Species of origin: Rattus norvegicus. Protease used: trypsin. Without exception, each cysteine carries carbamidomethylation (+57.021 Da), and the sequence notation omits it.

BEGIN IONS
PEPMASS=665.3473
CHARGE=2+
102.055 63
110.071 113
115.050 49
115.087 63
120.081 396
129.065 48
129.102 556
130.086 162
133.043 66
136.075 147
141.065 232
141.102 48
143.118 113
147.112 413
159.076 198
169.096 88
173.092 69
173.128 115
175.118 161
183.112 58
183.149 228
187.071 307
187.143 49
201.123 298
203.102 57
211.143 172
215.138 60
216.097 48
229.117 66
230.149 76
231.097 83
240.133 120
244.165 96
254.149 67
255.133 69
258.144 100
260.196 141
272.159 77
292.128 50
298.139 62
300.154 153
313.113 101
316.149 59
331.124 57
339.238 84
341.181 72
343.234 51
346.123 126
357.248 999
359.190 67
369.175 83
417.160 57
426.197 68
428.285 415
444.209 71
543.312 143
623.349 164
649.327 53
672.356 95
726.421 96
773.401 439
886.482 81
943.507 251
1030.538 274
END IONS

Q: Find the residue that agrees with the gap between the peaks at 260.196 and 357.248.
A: That is a gap of 97.052, so it matches proline (P) (residue mass 97.053).

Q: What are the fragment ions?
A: 147.112 [y(1)] | 260.196 [y(2)] | 357.248 [y(3)] | 428.285 [y(4)] | 543.312 [y(5)] | 672.356 [y(6)] | 773.401 [y(7)] | 886.482 [y(8)] | 943.507 [y(9)] | 1030.538 [y(10)] | 187.071 [b(2)] | 300.154 [b(3)] | 444.209 [b(5)] | 129.102 [y(1)-H2O] | 130.086 [y(1)-NH3] | 339.238 [y(3)-H2O] | 369.175 [b(4)-H2O] | 426.197 [b(5)-H2O] | 159.076 [a(2)] | 272.159 [a(3)] | 141.102 [internal AP-CO] | 169.096 [internal AP] | 173.128 [internal LS-CO] | 183.112 [internal LS-H2O] | 183.149 [internal PL-CO] | 187.143 [internal IT-CO] | 201.123 [internal LS] | 203.102 [internal TE-CO] | 211.143 [internal PL] | 215.138 [internal IT] | 229.117 [internal DL] | 231.097 [internal TE] | 240.133 [internal LSG-H2O] | 258.144 [internal LSG] | 298.139 [internal DLS-H2O] | 316.149 [internal DLS] | 346.123 [internal TED] | 359.190 [internal SGIT] | 417.160 [internal TEDA] | 102.055 [imm E]

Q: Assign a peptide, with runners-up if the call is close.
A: ADLSGITEDAPLK
P(correct): 0.99

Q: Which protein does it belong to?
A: Alpha-1-antiproteinase (Serpina1, P17475), residues 334 to 346.

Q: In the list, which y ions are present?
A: y1, y2, y3, y4, y5, y6, y7, y8, y9 and y10.